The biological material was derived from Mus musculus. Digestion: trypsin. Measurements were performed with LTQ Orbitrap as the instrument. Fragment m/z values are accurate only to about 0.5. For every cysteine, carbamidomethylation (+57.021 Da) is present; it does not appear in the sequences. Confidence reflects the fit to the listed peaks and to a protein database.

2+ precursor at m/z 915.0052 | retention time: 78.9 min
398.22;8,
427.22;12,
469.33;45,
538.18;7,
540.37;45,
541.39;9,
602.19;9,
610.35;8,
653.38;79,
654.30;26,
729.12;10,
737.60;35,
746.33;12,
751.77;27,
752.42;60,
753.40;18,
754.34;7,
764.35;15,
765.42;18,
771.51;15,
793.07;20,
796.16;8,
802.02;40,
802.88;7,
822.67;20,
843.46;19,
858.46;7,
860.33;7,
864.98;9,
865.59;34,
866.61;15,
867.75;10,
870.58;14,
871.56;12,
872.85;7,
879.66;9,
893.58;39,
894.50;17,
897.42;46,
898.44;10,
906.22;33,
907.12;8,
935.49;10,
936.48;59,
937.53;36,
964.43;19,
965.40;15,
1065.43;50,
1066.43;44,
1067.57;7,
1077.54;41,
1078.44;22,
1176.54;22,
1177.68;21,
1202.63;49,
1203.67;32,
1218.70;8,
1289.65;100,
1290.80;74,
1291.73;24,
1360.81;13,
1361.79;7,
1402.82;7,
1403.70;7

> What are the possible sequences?
LIEALSHEAIVLAACGR[Label:13C(6)] [secure, 99%]

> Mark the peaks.
y3	398.22
y4	469.33
y6	653.38
y7	752.42
y8	865.59
y9	936.48
y10	1065.43
y11	1202.63
y11++	602.19
y12	1289.65
y13	1402.82
y14++	737.60
y15++	802.02
y16++	858.46
b4	427.22
b7	764.35
b8	893.58
b9	964.43
b10	1077.54
b11	1176.54
b13	1360.81
y15-H2O++	793.07
b6-NH3	610.35
b7-H2O	746.33
b5 or y5	540.37
prec-H2O++	906.22
y6 M+1	654.30
y7 M+1	753.40
y8 M+1	866.61
b8 M+1	894.50
y9 M+1	937.53
b10 M+1	1078.44
y11 M+1	1203.67
y12 M+1	1290.80
b13 M+1	1361.79
y13 M+1	1403.70

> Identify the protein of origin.
Protein RCC2 (Rcc2, Q8BK67), residues 193 to 209.

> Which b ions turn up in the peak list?
b4, b7, b8, b9, b10, b11 and b13.

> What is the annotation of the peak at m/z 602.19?
m/z 602.19 is labelled y11++, which refers to the last 11 residues (HEAIVLAACGR), charge 2+.